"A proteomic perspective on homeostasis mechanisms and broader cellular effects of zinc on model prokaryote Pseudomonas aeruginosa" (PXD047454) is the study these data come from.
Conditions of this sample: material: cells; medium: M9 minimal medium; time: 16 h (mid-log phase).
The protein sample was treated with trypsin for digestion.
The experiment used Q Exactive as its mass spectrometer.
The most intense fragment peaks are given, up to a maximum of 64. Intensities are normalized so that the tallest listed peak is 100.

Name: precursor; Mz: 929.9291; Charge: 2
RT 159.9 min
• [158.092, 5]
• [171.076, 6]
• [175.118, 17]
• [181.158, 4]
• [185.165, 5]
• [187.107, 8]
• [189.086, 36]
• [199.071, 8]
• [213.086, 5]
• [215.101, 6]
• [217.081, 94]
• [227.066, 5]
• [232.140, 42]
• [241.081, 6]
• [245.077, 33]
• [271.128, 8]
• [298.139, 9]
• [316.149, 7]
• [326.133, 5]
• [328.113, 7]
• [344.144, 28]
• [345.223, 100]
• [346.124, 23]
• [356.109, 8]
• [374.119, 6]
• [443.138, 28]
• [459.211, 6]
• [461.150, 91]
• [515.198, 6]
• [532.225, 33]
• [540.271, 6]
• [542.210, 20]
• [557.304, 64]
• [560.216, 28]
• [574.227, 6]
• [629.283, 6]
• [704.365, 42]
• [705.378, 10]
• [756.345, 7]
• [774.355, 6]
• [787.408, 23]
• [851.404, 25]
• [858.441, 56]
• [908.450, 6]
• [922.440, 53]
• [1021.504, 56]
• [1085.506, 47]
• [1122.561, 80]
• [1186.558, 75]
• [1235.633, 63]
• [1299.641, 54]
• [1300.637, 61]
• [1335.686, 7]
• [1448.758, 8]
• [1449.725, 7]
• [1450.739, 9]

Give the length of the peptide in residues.
It contains 16 residues.

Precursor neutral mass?
1857.844 Da; that is (m/z − 1.00728) times 2.

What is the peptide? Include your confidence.
SEEDVLTYAM(ox)FPDIGR - 0.99

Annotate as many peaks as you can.
158.092	y1-NH3
175.118	y1
187.107	internal-DV-CO
189.086	a2
199.071	b2-H2O
213.086	internal-PD
215.101	internal-DV
217.081	b2
227.066	internal-ED-H2O
232.140	y2
245.077	internal-ED
326.133	internal-EDV-H2O
328.113	b3-H2O
344.144	internal-EDV
345.223	y3
346.124	b3
356.109	internal-EED-H2O
374.119	internal-EED
443.138	b4-H2O
461.150	b4
532.225	a5
540.271	y5-NH3
542.210	b5-H2O
557.304	y5
560.216	b5
704.365	y6
756.345	b7-H2O
774.355	b7
787.408	y7-CH4SO
851.404	y7
858.441	y8-CH4SO
922.440	y8
1021.504	y9-CH4SO
1085.506	y9
1122.561	y10-CH4SO
1186.558	y10
1235.633	y11-CH4SO
1299.641	y11
1300.637	y11 13C
1449.725	y13-CH4SO
1450.739	y13-CH4SO 13C

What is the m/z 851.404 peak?
The ion at m/z 851.404 is y7, corresponding to the last 7 residues (MFPDIGR), charge 1+.

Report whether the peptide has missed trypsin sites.
The peptide contains none.

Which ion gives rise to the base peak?
m/z: 345.223 | Ion: y3 | Description: the last 3 residues (IGR), charge 1+